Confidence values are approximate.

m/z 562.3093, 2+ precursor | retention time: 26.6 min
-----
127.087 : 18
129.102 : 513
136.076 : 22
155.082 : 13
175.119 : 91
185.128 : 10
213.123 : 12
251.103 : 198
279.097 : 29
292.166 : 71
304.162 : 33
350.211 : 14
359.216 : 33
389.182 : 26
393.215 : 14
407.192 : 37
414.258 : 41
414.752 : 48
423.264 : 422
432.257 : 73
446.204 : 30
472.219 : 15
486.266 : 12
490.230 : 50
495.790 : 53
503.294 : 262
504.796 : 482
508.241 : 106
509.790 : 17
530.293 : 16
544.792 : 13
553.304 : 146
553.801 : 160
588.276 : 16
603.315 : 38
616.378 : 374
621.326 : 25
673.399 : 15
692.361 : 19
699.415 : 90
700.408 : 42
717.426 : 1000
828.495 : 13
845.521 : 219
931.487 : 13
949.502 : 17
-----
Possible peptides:
* DYKTIAKER (99%)
Theoretical neutral mass: 1122.6033 Da; Error: +0.6 ppm; Matched intensity: 85%; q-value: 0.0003; Source protein: Endophilin-B1 (SH3GLB1, Q9Y371); Location: 154-162; Organism: Homo sapiens; Measured neutral mass: 1122.604 Da; Residues whose order the peaks leave open: none
Fragment assignments: 175.119 y1, 304.162 y2, 432.257 y3, 503.294 y4, 616.378 y5, 717.426 y6, 359.216 y6++, 845.521 y7, 423.264 y7++, 504.796 y8++, 279.097 b2, 407.192 b3, 508.241 b4, 621.326 b5, 692.361 b6, 949.502 b8, 486.266 y4-NH3, 699.415 y6-H2O, 350.211 y6-H2O++, 828.495 y7-NH3, 414.258 y7-H2O++, 414.752 y7-NH3++, 495.790 y8-H2O++, 389.182 b3-H2O, 490.230 b4-H2O, 603.315 b5-H2O, 931.487 b8-H2O, 251.103 a2, 553.304 parent-H2O++, 553.801 parent-NH3++, 185.128 internal IA, 292.166 internal YK, 393.215 internal YKT, 136.076 immonium Y

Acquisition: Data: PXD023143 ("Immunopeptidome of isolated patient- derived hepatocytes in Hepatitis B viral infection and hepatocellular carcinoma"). The biological material was derived from Homo sapiens. Experimental condition: extract: HLA-I bound peptides (immunoprecipitation). The peptides were analyzed without enzymatic digestion. The instrument was Orbitrap Fusion Lumos, and the fragmentation method was HCD.